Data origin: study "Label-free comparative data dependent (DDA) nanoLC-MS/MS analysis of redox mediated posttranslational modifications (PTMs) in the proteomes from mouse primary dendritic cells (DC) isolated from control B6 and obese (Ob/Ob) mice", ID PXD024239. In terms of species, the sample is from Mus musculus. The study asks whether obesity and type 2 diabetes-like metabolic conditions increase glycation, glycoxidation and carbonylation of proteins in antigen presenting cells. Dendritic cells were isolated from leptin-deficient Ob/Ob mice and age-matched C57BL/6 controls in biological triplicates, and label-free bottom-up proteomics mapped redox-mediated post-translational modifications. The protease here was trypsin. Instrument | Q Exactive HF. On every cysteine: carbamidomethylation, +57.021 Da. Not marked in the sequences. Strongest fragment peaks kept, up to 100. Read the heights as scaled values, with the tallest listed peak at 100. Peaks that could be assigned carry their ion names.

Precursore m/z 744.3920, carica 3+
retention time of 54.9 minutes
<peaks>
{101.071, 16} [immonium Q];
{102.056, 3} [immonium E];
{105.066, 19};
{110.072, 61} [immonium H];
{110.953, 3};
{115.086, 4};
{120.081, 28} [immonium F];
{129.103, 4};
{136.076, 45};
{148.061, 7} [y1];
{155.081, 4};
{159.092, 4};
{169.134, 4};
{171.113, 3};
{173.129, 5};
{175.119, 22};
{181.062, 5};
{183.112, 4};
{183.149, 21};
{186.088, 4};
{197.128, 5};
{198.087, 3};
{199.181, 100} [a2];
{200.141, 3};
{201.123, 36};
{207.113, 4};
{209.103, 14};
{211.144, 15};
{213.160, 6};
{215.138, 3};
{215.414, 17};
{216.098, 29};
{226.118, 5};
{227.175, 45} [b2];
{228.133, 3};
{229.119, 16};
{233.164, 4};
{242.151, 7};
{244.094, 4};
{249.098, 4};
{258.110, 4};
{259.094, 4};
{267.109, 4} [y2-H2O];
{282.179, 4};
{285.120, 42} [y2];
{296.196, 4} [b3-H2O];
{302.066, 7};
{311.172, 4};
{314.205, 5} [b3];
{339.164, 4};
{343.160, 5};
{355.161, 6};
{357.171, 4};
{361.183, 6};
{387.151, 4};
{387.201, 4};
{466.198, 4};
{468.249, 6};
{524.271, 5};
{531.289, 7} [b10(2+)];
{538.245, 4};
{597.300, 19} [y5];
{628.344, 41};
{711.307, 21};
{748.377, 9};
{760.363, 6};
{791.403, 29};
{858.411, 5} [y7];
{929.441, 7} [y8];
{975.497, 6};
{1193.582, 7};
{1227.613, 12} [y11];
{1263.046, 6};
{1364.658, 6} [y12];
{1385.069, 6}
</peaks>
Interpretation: LLSQPISQHGQLANFLQAHE (0.99)
Elemental formula: C99H155N29O30 | Explained intensity: 41% | Taxon: Mus musculus | Measured neutral mass: 2230.154 Da | Termini: one end was not made by the enzyme